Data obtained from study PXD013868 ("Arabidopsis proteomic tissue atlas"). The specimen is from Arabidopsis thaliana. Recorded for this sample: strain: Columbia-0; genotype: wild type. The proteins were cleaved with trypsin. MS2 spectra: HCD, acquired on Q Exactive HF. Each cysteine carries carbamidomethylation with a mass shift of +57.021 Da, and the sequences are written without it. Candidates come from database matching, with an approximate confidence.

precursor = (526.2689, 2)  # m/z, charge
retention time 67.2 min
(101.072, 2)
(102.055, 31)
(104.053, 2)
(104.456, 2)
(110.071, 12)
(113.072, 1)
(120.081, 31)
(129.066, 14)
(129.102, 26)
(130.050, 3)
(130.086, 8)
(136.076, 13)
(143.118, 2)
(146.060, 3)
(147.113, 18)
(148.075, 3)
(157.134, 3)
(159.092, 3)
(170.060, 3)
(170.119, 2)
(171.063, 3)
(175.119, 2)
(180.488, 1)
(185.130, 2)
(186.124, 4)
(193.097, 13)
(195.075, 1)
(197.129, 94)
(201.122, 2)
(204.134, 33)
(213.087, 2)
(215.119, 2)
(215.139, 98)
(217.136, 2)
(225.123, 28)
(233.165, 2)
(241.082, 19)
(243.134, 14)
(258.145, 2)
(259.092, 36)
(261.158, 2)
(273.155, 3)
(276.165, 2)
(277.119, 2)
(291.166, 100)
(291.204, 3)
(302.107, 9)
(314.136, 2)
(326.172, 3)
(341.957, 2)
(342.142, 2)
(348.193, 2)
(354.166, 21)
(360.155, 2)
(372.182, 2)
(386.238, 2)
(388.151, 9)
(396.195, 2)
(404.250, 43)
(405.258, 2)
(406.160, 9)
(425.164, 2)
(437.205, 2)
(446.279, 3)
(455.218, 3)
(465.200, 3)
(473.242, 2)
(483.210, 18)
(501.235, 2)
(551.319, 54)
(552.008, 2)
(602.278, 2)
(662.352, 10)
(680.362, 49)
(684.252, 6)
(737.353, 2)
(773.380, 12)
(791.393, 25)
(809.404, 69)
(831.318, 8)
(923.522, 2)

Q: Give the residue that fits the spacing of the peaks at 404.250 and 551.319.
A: Gap: 147.069 | Match: phenylalanine (F) | Residue mass: 147.068

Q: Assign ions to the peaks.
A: y1 +K = 147.113; y2 +G = 204.134; y3 +S = 291.166; y4 +L = 404.250; y5 +F = 551.319; y5++ = 276.165; y6 +E = 680.362; y7 +E = 809.404; b2 +EI = 243.134; y1-H2O = 129.102; y1-NH3 = 130.086; y2-H2O = 186.124; y3-H2O = 273.155; y4-H2O = 386.238; y6-H2O = 662.352; y7-H2O = 791.393; b2-H2O = 225.123; b3-H2O = 354.166; b4-H2O = 483.210; a1 = 102.055; a2 = 215.139; LS internal = 201.122; FL-CO internal = 233.165; EE-H2O internal = 241.082; LSG internal = 258.145; EE internal = 259.092; FL internal = 261.158; EF internal = 277.119; FLS internal = 348.193; EEF-H2O internal = 388.151; EEF internal = 406.160; immonium F = 120.081

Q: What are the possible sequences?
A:
- EIEEFLSGK (99%)

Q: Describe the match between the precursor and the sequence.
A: Referenced to the computed m/z of 526.2689, the error is -0.1 ppm.